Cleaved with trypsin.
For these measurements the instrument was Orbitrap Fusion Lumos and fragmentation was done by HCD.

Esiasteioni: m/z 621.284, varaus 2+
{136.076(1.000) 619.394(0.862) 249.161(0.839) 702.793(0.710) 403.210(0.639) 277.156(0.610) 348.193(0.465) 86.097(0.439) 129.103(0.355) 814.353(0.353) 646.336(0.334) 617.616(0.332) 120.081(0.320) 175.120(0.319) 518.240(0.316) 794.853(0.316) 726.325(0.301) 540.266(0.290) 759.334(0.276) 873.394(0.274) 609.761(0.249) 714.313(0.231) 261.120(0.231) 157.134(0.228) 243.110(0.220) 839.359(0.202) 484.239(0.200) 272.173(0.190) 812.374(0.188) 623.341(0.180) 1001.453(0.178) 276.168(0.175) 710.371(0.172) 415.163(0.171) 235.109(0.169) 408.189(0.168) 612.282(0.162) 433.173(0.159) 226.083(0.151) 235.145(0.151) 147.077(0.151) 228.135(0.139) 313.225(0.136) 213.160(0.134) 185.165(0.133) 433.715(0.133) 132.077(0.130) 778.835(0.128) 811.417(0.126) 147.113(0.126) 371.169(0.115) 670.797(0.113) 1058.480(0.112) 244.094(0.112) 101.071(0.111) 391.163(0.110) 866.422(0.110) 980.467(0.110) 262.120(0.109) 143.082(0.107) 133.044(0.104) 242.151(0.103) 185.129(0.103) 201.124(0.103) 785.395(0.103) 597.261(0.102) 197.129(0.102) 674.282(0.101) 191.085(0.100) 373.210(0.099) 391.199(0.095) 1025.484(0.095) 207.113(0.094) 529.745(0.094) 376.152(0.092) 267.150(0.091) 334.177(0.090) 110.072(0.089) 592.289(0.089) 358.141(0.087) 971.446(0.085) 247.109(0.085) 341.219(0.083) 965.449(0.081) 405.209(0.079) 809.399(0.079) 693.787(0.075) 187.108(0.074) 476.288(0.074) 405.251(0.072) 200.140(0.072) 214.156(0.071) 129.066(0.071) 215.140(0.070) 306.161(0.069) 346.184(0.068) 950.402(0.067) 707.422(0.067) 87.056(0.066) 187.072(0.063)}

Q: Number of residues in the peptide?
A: Residues: 10.

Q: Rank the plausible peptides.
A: [Gln->pyro-Glu]-QYTGYKDMPR 99%

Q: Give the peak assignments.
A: 101.07: imm(Q) | 136.08: imm(Y) | 175.12: y1 | 247.11: a2 | 272.17: y2 | 358.14: b3-H2O | 376.15: b3 | 403.21: y3 | 415.16: b4-H2O | 433.17: b4 | 433.72: y7(2+) | 484.24: y8(2+) | 518.24: y4 | 612.28: precursor-H2O(2+) | 646.34: y5 | 809.40: y6 | 839.36: b7 | 866.42: y7

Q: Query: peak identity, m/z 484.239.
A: The ion y8(2+) accounts for m/z 484.239: the last 8 residues (TGYKDMPR), charge 2+.

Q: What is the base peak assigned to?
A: m/z 136.076 is identified as imm(Y), representing the immonium ion of tyrosine.

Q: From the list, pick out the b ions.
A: b3, b4 and b7.

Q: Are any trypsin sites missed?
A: The missed-cleavage count is 1, with no cut after K6.